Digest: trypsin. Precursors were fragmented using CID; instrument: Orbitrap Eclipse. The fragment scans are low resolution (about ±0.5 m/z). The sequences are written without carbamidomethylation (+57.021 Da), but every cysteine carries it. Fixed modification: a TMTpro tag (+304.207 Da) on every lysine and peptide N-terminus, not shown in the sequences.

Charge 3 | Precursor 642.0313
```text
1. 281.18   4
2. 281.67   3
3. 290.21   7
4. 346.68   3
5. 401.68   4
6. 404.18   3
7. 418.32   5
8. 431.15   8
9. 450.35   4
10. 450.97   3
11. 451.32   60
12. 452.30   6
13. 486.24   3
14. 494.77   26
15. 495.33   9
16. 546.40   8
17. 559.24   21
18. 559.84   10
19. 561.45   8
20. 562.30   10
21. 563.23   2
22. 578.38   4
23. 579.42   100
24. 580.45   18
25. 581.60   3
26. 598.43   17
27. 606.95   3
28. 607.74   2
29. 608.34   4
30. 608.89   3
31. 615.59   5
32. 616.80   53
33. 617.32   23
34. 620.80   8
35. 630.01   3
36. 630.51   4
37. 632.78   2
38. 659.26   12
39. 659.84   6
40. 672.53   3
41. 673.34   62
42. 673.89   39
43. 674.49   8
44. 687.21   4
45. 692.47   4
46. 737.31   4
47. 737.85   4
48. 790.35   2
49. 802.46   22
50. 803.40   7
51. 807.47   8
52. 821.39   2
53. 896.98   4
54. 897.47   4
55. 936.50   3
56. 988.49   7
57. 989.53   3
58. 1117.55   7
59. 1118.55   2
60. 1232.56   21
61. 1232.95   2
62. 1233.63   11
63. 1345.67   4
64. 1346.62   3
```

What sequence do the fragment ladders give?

The precursor's neutral mass is 1923.072 Da, given m/z 642.0313 and charge 3+.

Stepping through the y ions from the C-terminus, beginning from water plus a proton (19.018):
y1 451.32: +432.30 = K(+304.21)
y2 579.42: +128.10 = Q
y3 692.47: +113.05 = L/I
y4 807.47: +115.00 = D
y5 936.50: +129.03 = E
Delta (MH+ - last y): 987.58 = an unassigned stretch

b ladder, read from the N-terminal end, beginning with a proton (1.007):
b1 418.32: +417.31 = L/I with the terminal +304.21
b2 546.40: +128.08 = Q
b4 802.46: +256.06 = a mass that would fit Q + Q
b5 988.49: +186.03 = W
b6 1117.55: +129.06 = E
b7 1232.56: +115.01 = D
b8 1345.67: +113.11 = L/I
The last b ion falls 560.40 short of MH+ minus water, which corresponds to a gap, perhaps K(+304.21) + Q

Sequence with mass gaps: LQ[256.06 Da]WEDLQK. Mass does not tell L from I, so L stands for either.

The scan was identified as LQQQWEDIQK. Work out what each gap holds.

QQ weighs 256.117, for the gap of 256.06.
Peptide mass: 1923.071 Da (calculated).

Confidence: 0.99
Fragment matches: 451.32: y1, 579.42: y2, 290.21: y2(2+), 692.47: y3, 346.68: y3(2+), 807.47: y4, 936.50: y5, 418.32: b1, 546.40: b2, 802.46: b4, 988.49: b5, 494.77: b5(2+), 1117.55: b6, 559.24: b6(2+), 1232.56: b7, 616.80: b7(2+), 1345.67: b8, 673.34: b8(2+), 561.45: y2-18, 562.30: y2-17 or y6(2+), 452.30: y1+i, 580.45: y2+i, 803.40: b4+i, 989.53: b5+i, 1118.55: b6+i, 1346.62: b8+i